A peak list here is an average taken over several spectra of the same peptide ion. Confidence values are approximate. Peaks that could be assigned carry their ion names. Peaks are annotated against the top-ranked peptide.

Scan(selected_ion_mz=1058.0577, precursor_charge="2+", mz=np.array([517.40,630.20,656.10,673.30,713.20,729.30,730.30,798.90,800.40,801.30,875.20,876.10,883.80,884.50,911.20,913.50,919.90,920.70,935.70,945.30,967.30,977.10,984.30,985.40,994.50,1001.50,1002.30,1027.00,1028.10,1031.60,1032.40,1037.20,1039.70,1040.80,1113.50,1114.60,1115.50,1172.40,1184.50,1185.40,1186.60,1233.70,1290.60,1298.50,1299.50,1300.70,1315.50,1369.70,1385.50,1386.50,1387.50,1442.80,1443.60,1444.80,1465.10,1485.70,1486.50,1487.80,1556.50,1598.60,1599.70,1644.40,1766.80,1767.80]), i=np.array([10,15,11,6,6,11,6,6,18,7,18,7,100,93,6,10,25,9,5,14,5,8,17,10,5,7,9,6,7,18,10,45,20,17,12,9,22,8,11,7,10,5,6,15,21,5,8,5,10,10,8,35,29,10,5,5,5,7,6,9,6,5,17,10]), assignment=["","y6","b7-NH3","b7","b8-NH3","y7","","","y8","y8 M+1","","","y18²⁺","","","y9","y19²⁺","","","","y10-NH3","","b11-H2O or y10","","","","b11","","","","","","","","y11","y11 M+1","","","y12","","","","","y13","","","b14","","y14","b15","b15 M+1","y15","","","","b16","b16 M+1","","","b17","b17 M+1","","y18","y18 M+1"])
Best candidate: GGYAPNLGSNAEALAVIAEAVK
Estimated confidence: very strong, 99%
Other possibilities: none
Molecular formula: C93H151N25O31
Share of listed intensity explained: 46%
Bond coverage: 12 of 21
Protein's organism: Escherichia coli

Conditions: Sample organism: Escherichia coli. Frag. method: CID. The fragment scans are low resolution (about ±0.5 m/z).